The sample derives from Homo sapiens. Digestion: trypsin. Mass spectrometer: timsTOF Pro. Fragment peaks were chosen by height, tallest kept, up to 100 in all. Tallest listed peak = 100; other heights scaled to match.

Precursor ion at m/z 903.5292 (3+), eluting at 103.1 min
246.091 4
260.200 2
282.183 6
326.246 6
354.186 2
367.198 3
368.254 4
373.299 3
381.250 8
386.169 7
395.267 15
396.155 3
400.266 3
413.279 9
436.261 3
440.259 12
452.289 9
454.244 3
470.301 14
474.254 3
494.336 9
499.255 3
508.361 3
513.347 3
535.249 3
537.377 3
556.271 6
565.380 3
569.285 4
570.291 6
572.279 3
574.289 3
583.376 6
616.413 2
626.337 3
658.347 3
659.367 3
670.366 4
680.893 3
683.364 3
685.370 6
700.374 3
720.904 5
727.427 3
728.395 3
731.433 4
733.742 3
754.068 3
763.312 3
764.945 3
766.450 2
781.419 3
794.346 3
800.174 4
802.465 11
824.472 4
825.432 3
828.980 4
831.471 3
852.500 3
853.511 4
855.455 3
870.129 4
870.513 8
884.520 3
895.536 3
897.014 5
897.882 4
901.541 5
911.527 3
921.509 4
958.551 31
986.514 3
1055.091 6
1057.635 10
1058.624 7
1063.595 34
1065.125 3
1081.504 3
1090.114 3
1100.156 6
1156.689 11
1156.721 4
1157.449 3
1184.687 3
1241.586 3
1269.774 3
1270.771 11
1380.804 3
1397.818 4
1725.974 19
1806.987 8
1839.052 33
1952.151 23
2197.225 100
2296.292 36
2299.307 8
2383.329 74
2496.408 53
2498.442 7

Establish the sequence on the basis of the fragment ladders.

Since the precursor at m/z 903.5292 has charge 3+, its neutral mass is 2707.566 Da.

y ladder as read from the C-terminus, with water plus a proton (19.018) as the base:
y2 260.200: +241.182 = a gap (could be K + L/I, in either order)
y? 616.413: +356.213 = a gap that this step does not resolve
y? 731.433: +115.020 = D
y? 802.465: +71.032 = A
y? 901.541: +99.076 = V
y? 958.551: +57.010 = G
y? 1057.635: +99.084 = V
y? 1156.689: +99.054 = V
y? 1269.774: +113.085 = L/I
y? 1397.818: +128.044 = Q
y? 1725.974: +328.156 = a gap that this step does not resolve
y? 1839.052: +113.078 = L/I
y? 1952.151: +113.099 = L/I
y? 2197.225: +245.074 = a gap (could be A + C(+71.04), or M + N, in either order)
y? 2296.292: +99.067 = V
y? 2383.329: +87.037 = S
y? 2496.408: +113.079 = L/I
Difference between MH+ and the last y ion: 212.17 = a gap (could be L/I + V, in either order)

b ladder from the N-terminus, baseline proton = 1.007:
b? 326.246: +325.239 = a gap that this step does not resolve
b? 413.279: +87.033 = S
b? 583.376: +170.097 = a gap (could be A + V, or G + L/I, in either order)
b? 870.513: +287.137 = a gap (could be C(+71.04) + L/I, or M + R, or T + W, in either order)

b 583.376 plus y 2197.225 differs from the neutral mass plus two protons by 71.02 = A
b 583.376 plus y 1952.151 differs from the neutral mass plus two protons by 174.05 = C(+71.04)

Reading, N- to C-terminus: [212.17 Da]LSVAC[+71.0371]LL[328.156 Da]QLVVGVAD[356.213 Da][241.182 Da] (unresolved stretches are given as masses). Any L could be I.

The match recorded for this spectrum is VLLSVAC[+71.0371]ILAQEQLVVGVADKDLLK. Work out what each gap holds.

VL weighs 212.152, for the gap of 212.17.
AQE weighs 328.138, for the gap of 328.156.
KDL weighs 356.206, for the gap of 356.213.
LK weighs 241.179, for the gap of 241.182.
Whole peptide: calculated 2707.556 Da, measured 2707.566.

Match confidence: 99%
Fragment ions:
  260.200 y2 +LK
  616.413 y5 +KDL
  731.433 y6 +D
  802.465 y7 +A
  901.541 y8 +V
  958.551 y9 +G
  1057.635 y10 +V
  1156.689 y11 +V
  1269.774 y12 +L
  1397.818 y13 +Q
  1725.974 y16 +AQE
  1839.052 y17 +L
  1952.151 y18 +I
  1063.595 y19^2+ +C[+71.0371]
  2197.225 y20 +A
  2296.292 y21 +V
  2383.329 y22 +S
  2496.408 y23 +L
  326.246 b3 +VLL
  413.279 b4 +S
  583.376 b6 +VA
  870.513 b8 +C[+71.0371]I
  470.301 y4-H2O
  884.520 y8-NH3
  1380.804 y13-NH3
  911.527 y17-NH3^2+
  1055.091 y19-NH3^2+
  1090.114 y20-H2O^2+
  395.267 b4-H2O
  494.336 b5-H2O
  565.380 b6-H2O
  852.500 b8-H2O
  246.091 int. AC[+71.0371]
  386.169 int. QEQ